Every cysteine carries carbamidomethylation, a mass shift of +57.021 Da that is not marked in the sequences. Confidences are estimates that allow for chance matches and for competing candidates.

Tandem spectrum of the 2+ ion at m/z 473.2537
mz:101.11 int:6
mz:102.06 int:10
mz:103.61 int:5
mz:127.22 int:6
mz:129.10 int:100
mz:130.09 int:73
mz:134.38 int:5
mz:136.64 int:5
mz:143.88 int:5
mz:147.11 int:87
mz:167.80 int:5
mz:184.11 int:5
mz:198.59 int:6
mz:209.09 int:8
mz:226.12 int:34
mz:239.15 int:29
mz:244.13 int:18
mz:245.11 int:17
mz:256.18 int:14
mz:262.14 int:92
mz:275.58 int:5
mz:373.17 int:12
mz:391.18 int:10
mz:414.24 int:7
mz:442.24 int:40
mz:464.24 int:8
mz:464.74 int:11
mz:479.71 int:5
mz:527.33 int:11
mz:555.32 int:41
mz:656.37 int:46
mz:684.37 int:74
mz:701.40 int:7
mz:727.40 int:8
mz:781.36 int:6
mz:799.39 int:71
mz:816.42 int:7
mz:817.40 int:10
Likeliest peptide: VRGELEDK
Estimated confidence: very high, 99%
Close rivals: none
Modifications: none
Molecular formula: C39H68N12O15
Theoretical neutral mass: 944.4927 Da
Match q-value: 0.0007
Neutral mass: 944.493 Da
Residues the ladder does not order: V1-R2, G3-E4
Fragment annotation: 101.11 imm. K, 102.06 imm. E, 129.10 y1-H2O, 130.09 y1-NH3, 147.11 y1, 239.15 b2-NH3, 244.13 y2-H2O, 245.11 y2-NH3, 256.18 b2, 262.14 y2, 373.17 y3-H2O, 391.18 y3, 414.24 a4, 442.24 b4, 464.24 prec-H2O++, 464.74 prec-NH3++, 527.33 a5, 555.32 b5, 656.37 a6, 684.37 b6, 799.39 b7

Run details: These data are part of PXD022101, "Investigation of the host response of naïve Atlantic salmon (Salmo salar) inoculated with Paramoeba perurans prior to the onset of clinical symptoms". Organism of origin: Salmo salar. Conditions of this sample: material: blood serum. The peptides come from proteins digested with trypsin. The instrument in this experiment was Q Exactive; ions were fragmented by HCD.